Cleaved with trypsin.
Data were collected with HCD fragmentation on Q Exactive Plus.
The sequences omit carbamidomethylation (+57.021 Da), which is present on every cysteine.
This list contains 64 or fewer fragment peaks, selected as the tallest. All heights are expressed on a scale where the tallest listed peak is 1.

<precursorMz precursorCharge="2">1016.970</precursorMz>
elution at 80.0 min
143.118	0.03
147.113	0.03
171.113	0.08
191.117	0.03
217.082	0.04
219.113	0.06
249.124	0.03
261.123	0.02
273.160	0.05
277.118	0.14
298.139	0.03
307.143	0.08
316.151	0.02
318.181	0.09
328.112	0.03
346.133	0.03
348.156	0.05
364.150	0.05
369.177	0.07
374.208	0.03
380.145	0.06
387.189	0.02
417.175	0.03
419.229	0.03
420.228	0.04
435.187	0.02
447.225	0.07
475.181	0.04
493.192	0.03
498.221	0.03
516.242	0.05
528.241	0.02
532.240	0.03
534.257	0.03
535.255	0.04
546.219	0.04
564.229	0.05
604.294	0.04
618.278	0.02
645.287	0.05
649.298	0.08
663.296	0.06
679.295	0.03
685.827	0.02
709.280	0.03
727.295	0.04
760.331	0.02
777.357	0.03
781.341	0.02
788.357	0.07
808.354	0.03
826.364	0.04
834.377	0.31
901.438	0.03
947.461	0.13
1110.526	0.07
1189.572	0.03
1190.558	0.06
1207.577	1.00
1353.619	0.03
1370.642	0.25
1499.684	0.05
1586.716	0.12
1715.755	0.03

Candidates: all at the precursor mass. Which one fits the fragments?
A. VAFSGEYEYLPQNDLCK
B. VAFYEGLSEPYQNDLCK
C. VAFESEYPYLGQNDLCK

Answer C: VAFESEYPYLGQNDLCK. b and y ion matches: 9 for A, 9 for B and 22 for C.

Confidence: near certain
Fragment matches: 143.118 = a2+, 147.113 = y1+, 171.113 = b2+, 191.117 = internal AF-CO, 217.082 = internal ES, 219.113 = internal AF, 249.124 = internal FE-CO, 261.123 = internal YP, 277.118 = internal FE, 307.143 = y2+, 318.181 = b3+, 348.156 = internal AFE, 364.150 = internal FES, 374.208 = internal PYL, 380.145 = internal SEY, 419.229 = a4+, 420.228 = y3+, 435.187 = internal AFES, 447.225 = b4+, 493.192 = internal FESE, 516.242 = b5-H2O+, 534.257 = b5+, 535.255 = y4+, 604.294 = y10++, 645.287 = b6-H2O+, 649.298 = y5+, 663.296 = b6+, 685.827 = y11++, 760.331 = y6-NH3+, 777.357 = y6+, 808.354 = b7-H2O+, 826.364 = b7+, 834.377 = y7+, 947.461 = y8+, 1110.526 = y9+, 1189.572 = y10-H2O+, 1190.558 = y10-NH3+, 1207.577 = y10+, 1353.619 = y11-NH3+, 1370.642 = y11+, 1499.684 = y12+, 1586.716 = y13+, 1715.755 = y14+